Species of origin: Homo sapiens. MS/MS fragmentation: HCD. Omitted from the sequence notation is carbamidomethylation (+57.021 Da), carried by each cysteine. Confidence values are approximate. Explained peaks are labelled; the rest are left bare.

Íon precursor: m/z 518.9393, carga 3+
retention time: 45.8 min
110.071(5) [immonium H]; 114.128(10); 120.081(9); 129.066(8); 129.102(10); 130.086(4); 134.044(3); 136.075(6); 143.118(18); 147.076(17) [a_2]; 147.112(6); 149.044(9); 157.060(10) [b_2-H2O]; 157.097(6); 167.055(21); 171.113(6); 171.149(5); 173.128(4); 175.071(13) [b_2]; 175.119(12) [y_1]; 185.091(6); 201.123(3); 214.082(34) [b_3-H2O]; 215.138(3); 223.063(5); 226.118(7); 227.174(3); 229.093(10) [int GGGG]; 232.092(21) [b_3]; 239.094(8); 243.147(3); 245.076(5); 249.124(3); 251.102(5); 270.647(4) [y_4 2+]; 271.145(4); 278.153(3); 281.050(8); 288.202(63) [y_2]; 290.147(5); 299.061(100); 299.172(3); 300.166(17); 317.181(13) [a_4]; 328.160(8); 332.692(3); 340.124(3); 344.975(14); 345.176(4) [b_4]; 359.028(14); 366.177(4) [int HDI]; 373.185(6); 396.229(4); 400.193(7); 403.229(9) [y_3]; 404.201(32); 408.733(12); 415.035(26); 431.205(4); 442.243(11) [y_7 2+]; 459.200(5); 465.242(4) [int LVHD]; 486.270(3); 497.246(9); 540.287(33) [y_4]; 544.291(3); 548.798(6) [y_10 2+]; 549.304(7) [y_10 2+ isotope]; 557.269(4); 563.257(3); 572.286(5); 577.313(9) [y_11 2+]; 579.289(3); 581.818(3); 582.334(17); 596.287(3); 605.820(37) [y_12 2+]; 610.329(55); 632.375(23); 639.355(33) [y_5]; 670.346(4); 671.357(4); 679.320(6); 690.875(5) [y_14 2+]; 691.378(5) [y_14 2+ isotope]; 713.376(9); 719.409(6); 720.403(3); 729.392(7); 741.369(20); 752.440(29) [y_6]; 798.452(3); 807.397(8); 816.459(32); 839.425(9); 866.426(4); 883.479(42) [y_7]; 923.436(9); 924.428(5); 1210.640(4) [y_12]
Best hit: SSGLGGGGVMLVHDIR
Assignment confidence: 99%
Competing matches: nothing close
Modified residues: none
Theoretical neutral mass: 1553.7984 Da
Intensity explained: 38%
Precursor neutral mass: 1553.796 Da
Stretches of unproven order: G7-V9